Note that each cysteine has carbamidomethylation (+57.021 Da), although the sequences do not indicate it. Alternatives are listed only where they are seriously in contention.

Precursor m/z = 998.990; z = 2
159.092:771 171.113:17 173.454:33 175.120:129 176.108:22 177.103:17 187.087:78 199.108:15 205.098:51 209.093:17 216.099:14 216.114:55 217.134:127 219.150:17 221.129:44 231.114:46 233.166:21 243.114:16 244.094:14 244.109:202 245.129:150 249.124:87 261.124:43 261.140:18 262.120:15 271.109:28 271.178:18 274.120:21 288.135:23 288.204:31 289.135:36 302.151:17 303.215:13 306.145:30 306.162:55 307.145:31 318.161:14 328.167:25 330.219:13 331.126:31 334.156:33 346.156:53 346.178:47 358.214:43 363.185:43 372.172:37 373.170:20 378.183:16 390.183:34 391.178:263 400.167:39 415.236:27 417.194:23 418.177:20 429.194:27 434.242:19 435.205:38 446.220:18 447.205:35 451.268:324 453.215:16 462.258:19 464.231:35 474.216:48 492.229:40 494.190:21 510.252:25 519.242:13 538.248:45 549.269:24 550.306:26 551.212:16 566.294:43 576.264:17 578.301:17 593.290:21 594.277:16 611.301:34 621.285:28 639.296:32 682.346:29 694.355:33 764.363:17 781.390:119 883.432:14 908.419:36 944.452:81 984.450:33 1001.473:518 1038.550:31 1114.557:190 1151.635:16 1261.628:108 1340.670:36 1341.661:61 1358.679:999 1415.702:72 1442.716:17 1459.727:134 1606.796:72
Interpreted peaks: 1358.679: y11, 159.092: imm. W, 1001.473: y8, 451.268: y3, 391.178: b3, 244.109: int GW, 1114.557: y9, 245.129: int PF, 1459.727: y12, 175.120: y1, 217.134: int PF-CO, 781.390: y6, 1261.628: y10, 249.124: int FT, 944.452: y7, 187.087: b2-H2O, 1606.796: y13, 1341.661: y11-NH3, 306.162: int WF-CO, 216.114: int GW-CO, 205.098: b2, 346.178: int FTP, 231.114: int FT-H2O, 538.248: b4, 221.129: int FT-CO, 358.214: int PFI, 363.185: a3, 566.294: y4, 492.229: int GWFT, 435.205: int WFT, 1340.670: y11-H2O, 611.301: a5, 984.450: y8-NH3, 694.355: y5, 334.156: int WF, 639.296: b5, 288.204: y2, 331.126: int SQD, 621.285: b5-H2O, 415.236: int PFIG, 510.252: a4, 328.167: int FTP-H2O, 549.269: y4-NH3, 417.194: int WFT-H2O, 494.190: int YSQD, 373.170: b3-H2O, 434.242: y3-NH3, 271.178: y2-NH3, 171.113: int IG, 578.301: int PFIGY, 177.103: a2, 764.363: y6-NH3, 199.108: int TP, 244.094: int QD, 216.099: int SQ
First choice: FGWFTPFIGYSQDYLR
Confidence: high
Calculated monoisotopic mass: 1995.9519 Da | Matched intensity: 83% | Bond coverage: 14 of 15 | Measured neutral mass: 1995.965 Da
Likely also present: FVDEENLLGTVVGYVTDK, 2+, precursor 999.51. Ions: 462.258: y4, 682.346: y6, 1038.550: y10, 1151.635: y11

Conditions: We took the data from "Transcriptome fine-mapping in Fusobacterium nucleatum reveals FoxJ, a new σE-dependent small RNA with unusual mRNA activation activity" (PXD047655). The sample comes from Fusobacterium nucleatum subsp. nucleatum ATCC 23726. The study maps transcript 5' and 3' ends in Fusobacterium nucleatum and characterises FoxJ, a sigma E-dependent small RNA. Proteomics compared cells overexpressing FoxJ from a plasmid with empty-plasmid controls, by analysis of an excised SDS gel band and by label-free total proteome analysis. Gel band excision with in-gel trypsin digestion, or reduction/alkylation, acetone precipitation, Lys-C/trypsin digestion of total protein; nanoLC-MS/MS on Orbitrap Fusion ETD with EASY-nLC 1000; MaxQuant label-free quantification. Recorded for this sample: strain: ATCC 23726; material: cells; genome: NZ_CP028109.1. The digesting enzyme was trypsin. The instrument was Orbitrap Fusion, and the fragmentation method was HCD.